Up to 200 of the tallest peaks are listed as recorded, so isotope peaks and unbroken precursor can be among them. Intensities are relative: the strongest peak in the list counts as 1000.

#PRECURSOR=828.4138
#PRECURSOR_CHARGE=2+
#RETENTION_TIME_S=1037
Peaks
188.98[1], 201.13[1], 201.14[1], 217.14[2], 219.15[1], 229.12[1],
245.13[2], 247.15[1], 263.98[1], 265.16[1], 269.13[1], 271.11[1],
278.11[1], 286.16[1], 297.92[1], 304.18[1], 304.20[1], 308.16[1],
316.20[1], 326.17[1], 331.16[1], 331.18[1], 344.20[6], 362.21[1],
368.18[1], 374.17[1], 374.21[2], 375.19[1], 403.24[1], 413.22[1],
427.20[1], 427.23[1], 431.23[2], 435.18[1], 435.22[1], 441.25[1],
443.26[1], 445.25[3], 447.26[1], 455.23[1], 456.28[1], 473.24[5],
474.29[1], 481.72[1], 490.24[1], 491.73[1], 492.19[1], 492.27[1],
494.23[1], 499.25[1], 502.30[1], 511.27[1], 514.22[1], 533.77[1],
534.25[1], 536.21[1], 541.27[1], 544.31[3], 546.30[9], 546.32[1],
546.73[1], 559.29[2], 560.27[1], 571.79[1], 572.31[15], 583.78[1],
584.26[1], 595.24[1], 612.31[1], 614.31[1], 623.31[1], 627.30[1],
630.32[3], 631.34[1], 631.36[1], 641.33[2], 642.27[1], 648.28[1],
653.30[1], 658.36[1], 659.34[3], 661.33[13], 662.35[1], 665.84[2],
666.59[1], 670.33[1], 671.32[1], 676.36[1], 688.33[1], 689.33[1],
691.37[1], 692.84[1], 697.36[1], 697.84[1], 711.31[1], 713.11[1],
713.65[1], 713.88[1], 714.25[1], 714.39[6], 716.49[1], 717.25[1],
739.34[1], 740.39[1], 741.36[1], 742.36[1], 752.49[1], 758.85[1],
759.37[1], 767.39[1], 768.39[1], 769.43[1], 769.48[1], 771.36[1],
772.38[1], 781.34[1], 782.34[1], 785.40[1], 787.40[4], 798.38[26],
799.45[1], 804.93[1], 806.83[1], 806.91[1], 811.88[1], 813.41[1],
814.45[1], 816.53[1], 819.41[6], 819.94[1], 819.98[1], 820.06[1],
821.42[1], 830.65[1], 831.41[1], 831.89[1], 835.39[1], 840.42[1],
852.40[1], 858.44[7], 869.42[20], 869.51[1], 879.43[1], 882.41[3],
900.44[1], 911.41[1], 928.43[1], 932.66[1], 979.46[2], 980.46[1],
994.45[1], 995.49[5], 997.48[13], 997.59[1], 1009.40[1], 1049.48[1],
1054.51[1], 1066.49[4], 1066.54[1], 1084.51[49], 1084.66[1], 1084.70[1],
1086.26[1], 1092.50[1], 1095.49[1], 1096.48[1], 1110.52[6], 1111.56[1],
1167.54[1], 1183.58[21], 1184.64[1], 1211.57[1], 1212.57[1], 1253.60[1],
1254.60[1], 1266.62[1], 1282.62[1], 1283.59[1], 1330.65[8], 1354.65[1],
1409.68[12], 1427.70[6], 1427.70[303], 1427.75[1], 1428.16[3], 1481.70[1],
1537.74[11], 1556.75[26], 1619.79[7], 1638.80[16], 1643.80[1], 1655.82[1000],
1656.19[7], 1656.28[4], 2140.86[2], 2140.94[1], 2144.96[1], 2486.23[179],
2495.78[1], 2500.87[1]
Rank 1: VEPFVSQAHDTAAQR
Assignment confidence: 99%
Modified residues: none | Elemental formula: C71H110N22O24 | Calculated mass: 1654.8063 Da | Mass error: +4.1 ppm | Explained intensity: 84% | Bond coverage: 13 of 14 | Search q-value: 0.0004 | From protein: Apolipoprotein E (apoe, A0A8K9XM43) | Position in protein: 199-213 | Residues the ladder does not order: A13-Q14
Marked peaks:
b2	229.12
b3-H2O	308.16
b3	326.17
internal PFV	344.20
internal EPF	374.17
y3	374.21
internal PFVS	431.23
y8^2	435.22
y4	445.25
b4-H2O	455.23
b4	473.24
y9-H2O^2	490.24
y9^2	499.25
y10-NH3^2	534.25
a5	544.31
y5	546.30
internal PFVSQ	559.29
b5	572.31
y11-NH3^2	583.78
internal PFVSQA	630.32
a6	631.34
b6-H2O	641.33
b6	659.34
y6	661.33
b14^2	741.36
b7	787.40
y7	798.38
precursor-H2O^2	819.41
b8-H2O	840.42
y8-NH3	852.40
b8	858.44
y8	869.42
y9-H2O	979.46
y9-H2O+i	980.46
b9	995.49
y9	997.48
y10-H2O	1066.49
y10	1084.51
b10-H2O	1092.50
b10	1110.52
y11	1183.58
b11	1211.57
b11+i	1212.57
y12	1330.65
y13-H2O	1409.68
y13	1427.70
b14	1481.70
y14	1556.75
precursor	1655.82

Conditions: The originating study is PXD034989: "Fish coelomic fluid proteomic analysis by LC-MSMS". Experimental condition: organism: Oncorhynchus mykiss. Digestion protease: trypsin. The spectra were recorded on timsTOF Pro.